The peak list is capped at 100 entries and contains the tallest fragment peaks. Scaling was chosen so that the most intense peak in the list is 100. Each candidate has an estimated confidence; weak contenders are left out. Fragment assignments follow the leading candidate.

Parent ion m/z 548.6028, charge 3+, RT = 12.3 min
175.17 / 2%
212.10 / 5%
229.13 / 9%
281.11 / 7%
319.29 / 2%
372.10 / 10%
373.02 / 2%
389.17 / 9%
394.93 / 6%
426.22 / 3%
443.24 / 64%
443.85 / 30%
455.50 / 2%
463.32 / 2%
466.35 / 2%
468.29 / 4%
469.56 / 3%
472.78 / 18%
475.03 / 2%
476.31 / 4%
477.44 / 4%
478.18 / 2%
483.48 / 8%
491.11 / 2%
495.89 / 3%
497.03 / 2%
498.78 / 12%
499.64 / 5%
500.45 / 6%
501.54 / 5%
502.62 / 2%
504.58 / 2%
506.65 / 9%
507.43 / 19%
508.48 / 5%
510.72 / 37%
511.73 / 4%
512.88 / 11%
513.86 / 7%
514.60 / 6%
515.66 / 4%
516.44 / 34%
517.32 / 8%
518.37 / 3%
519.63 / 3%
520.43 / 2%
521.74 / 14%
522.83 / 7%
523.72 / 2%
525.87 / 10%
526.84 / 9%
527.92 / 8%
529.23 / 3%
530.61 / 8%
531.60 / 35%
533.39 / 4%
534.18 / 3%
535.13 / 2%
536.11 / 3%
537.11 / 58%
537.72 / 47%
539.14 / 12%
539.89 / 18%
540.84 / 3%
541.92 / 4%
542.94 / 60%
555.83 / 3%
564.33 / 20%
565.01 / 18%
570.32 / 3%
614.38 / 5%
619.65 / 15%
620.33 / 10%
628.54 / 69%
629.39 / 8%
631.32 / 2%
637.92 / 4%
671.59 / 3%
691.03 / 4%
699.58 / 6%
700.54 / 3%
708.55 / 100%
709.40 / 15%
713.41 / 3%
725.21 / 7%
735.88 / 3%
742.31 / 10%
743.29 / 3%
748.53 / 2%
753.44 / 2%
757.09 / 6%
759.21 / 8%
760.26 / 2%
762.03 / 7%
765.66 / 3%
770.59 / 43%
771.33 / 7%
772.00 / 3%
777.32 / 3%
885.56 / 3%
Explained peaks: 175.17 is y1+ +R; 476.31 is y4+ +STI; 885.56 is y8+; 443.24 is y8++; 507.43 is y9++ +Q; 564.33 is y10++ +N; 708.55 is y12++ +C(cam)Q; 472.78 is y12+++; 510.72 is y13+++ +N; 229.13 is b2+ +NN; 631.32 is b5+ +C(cam)QN; 759.21 is b6+ +Q; 742.31 is b6-NH3+; 372.10 is b3-NH3+ or y3-NH3+; 389.17 is y3+ or b3+; 628.54 is y11++ or b11++; 542.94 is prec-H2O+++; 743.29 is b6-NH3+ 13C; 760.26 is b6+ 13C
Call: NNC(cam)QNQPPSKSTIR (99%)
Mods: carbamidomethylation on C3
Chemical formula: C65H110N24O24S
Theoretical neutral mass: 1642.7846 Da
Precursor mass error: +1.2 ppm
Backbone bonds with an ion: 7 of 13
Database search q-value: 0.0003
Residues the ladder does not order: C3-Q4, P7-K10, S11-I13

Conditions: Experimental condition: run type: standard; material: synthetic tryptic peptide pool. Run on Orbitrap Fusion ETD, fragmented with CID. Fragment m/z values are accurate only to about 0.5. No biological sample was used; the peptides were synthesised.